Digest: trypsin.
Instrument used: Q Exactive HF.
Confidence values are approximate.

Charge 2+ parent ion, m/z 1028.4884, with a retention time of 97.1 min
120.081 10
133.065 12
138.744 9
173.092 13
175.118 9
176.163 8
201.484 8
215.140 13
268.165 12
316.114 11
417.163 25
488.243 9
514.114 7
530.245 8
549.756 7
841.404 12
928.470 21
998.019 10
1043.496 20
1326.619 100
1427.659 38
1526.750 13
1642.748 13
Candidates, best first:
* ITAEDVTPADDAQYMFLR (0.90)
PTMs: none
Elemental formula: C90H138N22O31S
Theoretical neutral mass: 2054.9619 Da
Bond coverage: 7 of 17
Precursor neutral mass: 2054.962 Da
Stretches of unproven order: I1-T2, A3-D5, P8-D10, A12-L17
Explained peaks:
120.081 10 imm(F)
133.065 12 none
138.744 9 none
173.092 13 internal TA
175.118 9 y1
176.163 8 none
201.484 8 none
215.140 13 b2
268.165 12 b3-H2O
316.114 11 internal AED
417.163 25 internal TAED
488.243 9 none
514.114 7 none
530.245 8 b5
549.756 7 none
841.404 12 none
928.470 21 y7
998.019 10 none
1043.496 20 y8
1326.619 100 y11
1427.659 38 y12
1526.750 13 y13
1642.748 13 none